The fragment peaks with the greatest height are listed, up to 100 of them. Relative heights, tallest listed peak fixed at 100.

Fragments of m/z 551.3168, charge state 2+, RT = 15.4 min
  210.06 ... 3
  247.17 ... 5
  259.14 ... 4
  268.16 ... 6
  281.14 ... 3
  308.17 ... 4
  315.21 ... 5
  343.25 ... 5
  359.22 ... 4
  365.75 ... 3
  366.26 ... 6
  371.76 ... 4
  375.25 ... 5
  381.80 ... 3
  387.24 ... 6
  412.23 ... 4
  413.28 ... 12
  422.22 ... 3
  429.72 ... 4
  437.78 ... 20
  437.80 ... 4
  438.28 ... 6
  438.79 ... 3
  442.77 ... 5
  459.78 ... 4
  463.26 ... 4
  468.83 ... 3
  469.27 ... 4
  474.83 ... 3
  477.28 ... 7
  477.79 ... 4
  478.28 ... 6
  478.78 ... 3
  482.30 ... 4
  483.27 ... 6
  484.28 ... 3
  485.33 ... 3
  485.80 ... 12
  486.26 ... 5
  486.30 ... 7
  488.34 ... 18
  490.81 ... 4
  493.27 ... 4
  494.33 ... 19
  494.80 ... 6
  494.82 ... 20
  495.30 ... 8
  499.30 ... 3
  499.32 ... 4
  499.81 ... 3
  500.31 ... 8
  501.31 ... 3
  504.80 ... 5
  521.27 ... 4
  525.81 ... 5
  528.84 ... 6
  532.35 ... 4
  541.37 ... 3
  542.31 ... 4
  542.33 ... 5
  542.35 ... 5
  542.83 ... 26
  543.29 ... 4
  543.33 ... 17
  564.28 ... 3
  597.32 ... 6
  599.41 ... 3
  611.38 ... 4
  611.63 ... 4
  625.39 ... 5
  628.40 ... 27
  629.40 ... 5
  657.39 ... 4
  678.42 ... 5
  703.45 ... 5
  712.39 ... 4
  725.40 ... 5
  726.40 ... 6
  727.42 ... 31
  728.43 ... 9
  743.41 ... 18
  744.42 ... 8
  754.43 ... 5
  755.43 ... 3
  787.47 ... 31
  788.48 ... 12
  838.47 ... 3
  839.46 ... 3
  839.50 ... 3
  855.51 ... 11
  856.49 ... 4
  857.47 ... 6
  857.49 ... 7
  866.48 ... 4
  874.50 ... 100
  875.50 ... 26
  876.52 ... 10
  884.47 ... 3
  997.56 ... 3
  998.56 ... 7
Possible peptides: {"NLSGNKIKDL": 0.70, "NLSGNKLKDI": 0.25}
These differ only by I and L, which have the same mass.
Fragment assignments (best match):
210.06	b2-H2O+
247.17	y2+
315.21	b3+
375.25	y3+
437.78	y8++
486.30	b5+
488.34	y4+
494.33	y9++
597.32	b6-NH3+
599.41	y5-NH3+
727.42	b7+
728.43	b7+ iso1
787.47	y7+
788.48	y7+ iso1
838.47	b8-NH3+
855.51	b8+
857.49	y8-NH3+
874.50	y8+
875.50	y8+ iso1

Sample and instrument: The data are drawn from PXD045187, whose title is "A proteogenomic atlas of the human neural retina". Sample from Homo sapiens. Digestion: chymotrypsin. Spectra from timsTOF Pro 2. Fragment tolerance: 0.5 m/z.